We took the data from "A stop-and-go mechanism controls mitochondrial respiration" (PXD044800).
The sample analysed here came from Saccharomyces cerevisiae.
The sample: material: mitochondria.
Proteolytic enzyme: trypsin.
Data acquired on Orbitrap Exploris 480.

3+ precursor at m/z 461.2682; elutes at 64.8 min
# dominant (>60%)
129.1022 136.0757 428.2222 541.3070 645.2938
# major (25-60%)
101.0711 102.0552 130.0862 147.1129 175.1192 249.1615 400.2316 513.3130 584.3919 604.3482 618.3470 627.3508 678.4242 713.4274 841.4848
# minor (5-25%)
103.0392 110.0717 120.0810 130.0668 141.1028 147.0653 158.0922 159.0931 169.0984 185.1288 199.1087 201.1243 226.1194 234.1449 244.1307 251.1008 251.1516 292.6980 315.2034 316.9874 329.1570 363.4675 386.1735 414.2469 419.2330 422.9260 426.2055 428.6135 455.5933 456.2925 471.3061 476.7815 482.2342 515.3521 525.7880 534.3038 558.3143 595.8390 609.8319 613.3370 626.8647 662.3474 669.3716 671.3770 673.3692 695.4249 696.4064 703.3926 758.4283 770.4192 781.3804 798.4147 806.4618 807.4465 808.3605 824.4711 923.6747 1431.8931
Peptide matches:
1. DRGVLQEIRPAK (99%)
Mass error: -0.7 ppm
Explained intensity: 52%
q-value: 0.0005
From protein: Mitochondrial escape protein 2 (YME2, P32843)
Residues: 754-765
Neutral mass: 1380.783 Da
Matched peaks:
101.0711 Q immonium
102.0552 E immonium
129.1022 y1-H2O
130.0862 y1-NH3
147.1129 y1
201.1243 y2-NH3
292.6980 y5++
315.2034 y3
329.1570 b3
400.2316 a4
422.9260 y11+++
428.2222 b4
455.5933 p-NH3+++
471.3061 y4
513.3130 a5
525.7880 b9-NH3++
534.3038 b9++
541.3070 b5
584.3919 y5
609.8319 b11-NH3++
618.3470 b11++
669.3716 b6
695.4249 y6-H2O
696.4064 y6-NH3
713.4274 y6
770.4192 a7
781.3804 b7-NH3
798.4147 b7
824.4711 y7-NH3
841.4848 y7